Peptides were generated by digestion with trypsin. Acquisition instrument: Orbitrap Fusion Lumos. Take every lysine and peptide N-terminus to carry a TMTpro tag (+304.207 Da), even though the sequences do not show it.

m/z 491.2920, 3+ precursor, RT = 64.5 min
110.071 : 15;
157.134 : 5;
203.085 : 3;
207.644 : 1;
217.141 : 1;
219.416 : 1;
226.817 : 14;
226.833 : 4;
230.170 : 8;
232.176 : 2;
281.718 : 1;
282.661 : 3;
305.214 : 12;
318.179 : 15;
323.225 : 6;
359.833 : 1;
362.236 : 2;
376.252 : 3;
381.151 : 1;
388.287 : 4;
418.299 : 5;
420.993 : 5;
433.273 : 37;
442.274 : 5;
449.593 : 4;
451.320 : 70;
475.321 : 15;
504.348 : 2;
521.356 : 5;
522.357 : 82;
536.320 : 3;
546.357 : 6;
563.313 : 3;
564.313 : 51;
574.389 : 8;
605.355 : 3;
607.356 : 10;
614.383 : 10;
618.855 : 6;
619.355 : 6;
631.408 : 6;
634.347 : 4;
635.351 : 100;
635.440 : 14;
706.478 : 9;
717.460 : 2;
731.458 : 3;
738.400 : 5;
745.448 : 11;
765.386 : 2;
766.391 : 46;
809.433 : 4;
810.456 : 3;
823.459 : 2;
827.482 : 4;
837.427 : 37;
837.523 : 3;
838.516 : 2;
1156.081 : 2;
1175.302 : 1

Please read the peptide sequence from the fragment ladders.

The precursor has m/z 491.2920 and charge 3+, which gives a neutral mass of 1470.854 Da.

Take water plus a proton (19.018) as the start and read the y series from the C-terminus:
y1 451.320: +432.302 = K(+304.21)
y2 522.357: +71.037 = A
y3 635.440: +113.083 = L/I
y4 706.478: +71.038 = A
y5 837.523: +131.045 = M
Difference between MH+ and the last y ion: 634.34 = a gap (residues unknown)

Reading the b ions from the N-terminus, with a proton (1.007) as the start:
b1 433.273: +432.266 = Q with the terminal +304.21
b2 564.313: +131.040 = M
b3 635.351: +71.038 = A
b4 766.391: +131.040 = M
b5 837.427: +71.036 = A
Whole peptide (MH+, less water) minus the last b ion: 616.42 = a gap (residues unknown)

The matching peptide is QMAMALAK; 1470.855 Da is its calculated mass. The masses do not tell L from I, so that choice is not read from the ladders.

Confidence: 99%
What each peak is:
635.351	b3
522.357	y2
451.320	y1
564.313	b2
766.391	b4
837.427	b5
433.273	b1
635.440	y3
305.214	cleaved tag
607.356	a3
706.478	y4
738.400	a4
809.433	a5
536.320	a2
837.523	y5
203.085	int(MA)
504.348	y2-H2O